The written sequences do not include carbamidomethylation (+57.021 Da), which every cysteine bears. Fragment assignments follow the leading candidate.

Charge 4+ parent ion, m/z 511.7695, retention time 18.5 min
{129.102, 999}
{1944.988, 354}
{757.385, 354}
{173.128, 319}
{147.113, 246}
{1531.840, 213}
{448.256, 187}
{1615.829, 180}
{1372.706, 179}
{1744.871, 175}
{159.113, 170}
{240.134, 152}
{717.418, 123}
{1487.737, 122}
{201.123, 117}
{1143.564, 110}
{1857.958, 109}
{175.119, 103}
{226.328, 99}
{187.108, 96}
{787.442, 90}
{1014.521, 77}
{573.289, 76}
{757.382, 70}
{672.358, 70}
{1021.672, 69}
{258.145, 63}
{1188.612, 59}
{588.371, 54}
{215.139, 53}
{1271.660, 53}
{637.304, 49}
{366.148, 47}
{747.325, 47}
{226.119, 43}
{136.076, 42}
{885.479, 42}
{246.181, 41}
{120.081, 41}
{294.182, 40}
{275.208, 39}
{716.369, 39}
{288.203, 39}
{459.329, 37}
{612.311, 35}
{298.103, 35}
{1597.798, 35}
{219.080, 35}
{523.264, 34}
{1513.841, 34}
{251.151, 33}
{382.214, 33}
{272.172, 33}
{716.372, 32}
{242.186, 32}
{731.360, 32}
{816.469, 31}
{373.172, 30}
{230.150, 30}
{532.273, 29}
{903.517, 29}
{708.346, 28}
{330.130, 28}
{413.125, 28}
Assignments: 129.102 = y_1-H2O+; 1944.988 = y_16+; 757.385 = y_6+; 147.113 = y_1+; 1615.829 = y_13+; 1372.706 = y_11+; 1744.871 = y_14+; 159.113 = a_2+; 1487.737 = y_12+; 1143.564 = y_9+; 1857.958 = y_15+; 187.108 = b_2+; 1014.521 = y_8+; 672.358 = b_6+; 258.145 = y_2-H2O+; 1271.660 = y_10+; 885.479 = y_7+; 373.172 = int EKD; 532.273 = y_4+
Proposed peptides: {"VSLEKDTKEEKPQQQEK": "99%"}
PTMs: none
Formula: C86H146N24O33
Calculated mass: 2043.0484 Da
Precursor mass error: +0.2 ppm
Explained intensity: 55%
Backbone bonds with an ion: 13 of 16
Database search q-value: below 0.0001
Source protein: Neurofilament medium polypeptide (Nefm, P12839)
Position in protein: 686-702
Stretches of unproven order: P12-Q13, Q14-E16

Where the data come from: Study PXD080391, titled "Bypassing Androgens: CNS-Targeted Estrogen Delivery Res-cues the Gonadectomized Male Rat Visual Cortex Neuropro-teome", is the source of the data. Sample organism: Rattus norvegicus. Sample details: strain: Brown Norway; material: visual cortex; treatment: orchiectomy. Cleavage enzyme: trypsin. Acquisition was done on Orbitrap Exploris 480.